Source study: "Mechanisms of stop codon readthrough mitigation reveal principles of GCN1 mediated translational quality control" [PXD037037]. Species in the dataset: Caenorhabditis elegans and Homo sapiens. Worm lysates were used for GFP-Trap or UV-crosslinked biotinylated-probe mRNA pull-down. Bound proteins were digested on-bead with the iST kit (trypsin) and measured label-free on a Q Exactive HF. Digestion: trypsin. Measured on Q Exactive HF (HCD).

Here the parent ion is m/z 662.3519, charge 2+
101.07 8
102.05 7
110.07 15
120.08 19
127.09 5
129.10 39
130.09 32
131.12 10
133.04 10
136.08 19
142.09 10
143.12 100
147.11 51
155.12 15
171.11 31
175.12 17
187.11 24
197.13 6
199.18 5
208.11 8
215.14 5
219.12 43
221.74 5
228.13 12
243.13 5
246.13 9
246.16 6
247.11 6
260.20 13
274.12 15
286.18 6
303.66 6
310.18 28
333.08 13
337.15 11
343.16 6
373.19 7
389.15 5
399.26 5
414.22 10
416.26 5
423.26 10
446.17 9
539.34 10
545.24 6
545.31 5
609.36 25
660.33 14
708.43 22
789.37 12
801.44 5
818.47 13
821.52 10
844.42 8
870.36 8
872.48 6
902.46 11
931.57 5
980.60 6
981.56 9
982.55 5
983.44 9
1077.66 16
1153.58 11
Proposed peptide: GLGDC[Carbamidomethyl]LVK[Carboxymethyl]IYK - fair
Measured neutral mass: 1322.689 Da
Annotation: y1-H2O 129.10 | y1-NH3 130.09 | imm. C(cam) 133.04 | imm. Y 136.08 | a2 143.12 | y1 147.11 | b2 171.11 | b3 228.13 | C[Carbamidomethyl]L-CO internal 246.13 | C[Carbamidomethyl]L internal 274.12 | VK[Carboxymethyl] internal 286.18 | y2 310.18 | GDC[Carbamidomethyl] internal 333.08 | b4 343.16 | C[Carbamidomethyl]LV internal 373.19 | DC[Carbamidomethyl]L internal 389.15 | LVK[Carboxymethyl] internal 399.26 | y3 423.26 | LGDC[Carbamidomethyl] internal 446.17 | y4 609.36 | y5 708.43 | y6 821.52 | y9 1153.58